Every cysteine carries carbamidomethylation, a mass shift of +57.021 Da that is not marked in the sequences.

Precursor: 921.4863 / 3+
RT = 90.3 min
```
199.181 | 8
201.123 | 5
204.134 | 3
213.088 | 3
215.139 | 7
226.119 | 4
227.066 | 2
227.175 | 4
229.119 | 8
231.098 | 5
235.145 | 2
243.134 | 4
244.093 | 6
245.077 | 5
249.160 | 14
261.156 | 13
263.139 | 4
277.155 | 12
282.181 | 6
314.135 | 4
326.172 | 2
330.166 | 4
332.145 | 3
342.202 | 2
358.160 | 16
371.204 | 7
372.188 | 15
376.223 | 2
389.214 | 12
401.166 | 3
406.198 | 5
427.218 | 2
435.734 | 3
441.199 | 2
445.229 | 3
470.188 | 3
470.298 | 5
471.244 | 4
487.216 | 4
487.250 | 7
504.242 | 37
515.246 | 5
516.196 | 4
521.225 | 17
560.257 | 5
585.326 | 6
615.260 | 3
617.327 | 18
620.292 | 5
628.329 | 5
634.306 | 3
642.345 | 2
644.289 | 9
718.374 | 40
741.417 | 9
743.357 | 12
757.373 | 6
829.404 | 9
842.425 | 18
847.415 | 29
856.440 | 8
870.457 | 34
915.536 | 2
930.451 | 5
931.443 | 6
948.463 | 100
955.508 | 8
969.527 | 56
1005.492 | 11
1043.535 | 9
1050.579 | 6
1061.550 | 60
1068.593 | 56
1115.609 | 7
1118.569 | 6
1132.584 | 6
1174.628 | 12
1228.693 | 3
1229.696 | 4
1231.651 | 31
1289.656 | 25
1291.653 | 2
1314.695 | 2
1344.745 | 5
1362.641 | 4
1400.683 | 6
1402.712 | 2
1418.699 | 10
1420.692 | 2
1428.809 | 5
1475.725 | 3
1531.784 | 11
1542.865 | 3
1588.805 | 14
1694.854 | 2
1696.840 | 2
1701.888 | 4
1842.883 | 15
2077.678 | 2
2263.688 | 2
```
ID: ILKDN[Deamidated]GVEVVYLEDLITETLDQNK
Certainty: 0.99
Also possible: -
PTMs: deamidation on N5
Elemental formula: C122H200N28O44
Theoretical neutral mass: 2761.4273 Da
Mass error: +3.5 ppm
Order taken from the database: K3-D4, N23-K24
Fragment assignments:
  199.18 a2
  201.12 int. VE-CO
  213.09 int. TE-H2O
  215.14 int. IT
  227.07 int. ED-H2O
  227.18 b2
  229.12 int. VE
  231.10 int. TE
  235.15 int. VY-CO
  243.13 int. LE
  244.09 int. DQ
  245.08 int. ED
  249.16 int. YL-CO
  261.16 y2
  263.14 int. VY
  277.16 int. YL
  314.14 int. TET-H2O
  330.17 int. TLD
  332.15 int. TET
  342.20 int. DLI
  358.16 int. LED
  371.20 y3-H2O
  372.19 y3-NH3
  376.22 int. VYL
  389.21 y3
  401.17 int. N[Deamidated]GVE
  406.20 int. YLE
  427.22 b8-NH3^2
  435.73 b8^2
  445.23 int. ITET
  470.30 b4
  471.24 int. LEDL
  487.22 y4-NH3
  504.24 y4
  521.23 int. YLED
  585.33 b5
  617.33 y5
  642.35 b6
  718.37 y6
  741.42 b7
  829.40 y7-H2O
  847.42 y7
  870.46 b8
  930.45 y8-H2O
  931.44 y8-NH3
  948.46 y8
  969.53 b9
  1043.54 y9-H2O
  1050.58 b10-H2O
  1061.55 y9
  1068.59 b10
  1174.63 y10
  1231.65 b11
  1289.66 y11
  1344.75 b12
  1400.68 y12-H2O
  1418.70 y12
  1531.78 y13
  1588.81 b14
  1694.85 y14
  1701.89 b15

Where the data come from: Recorded for this sample: organism: Treponema phagedenis; material: cell pellet. Protease used: trypsin. Run on Q Exactive.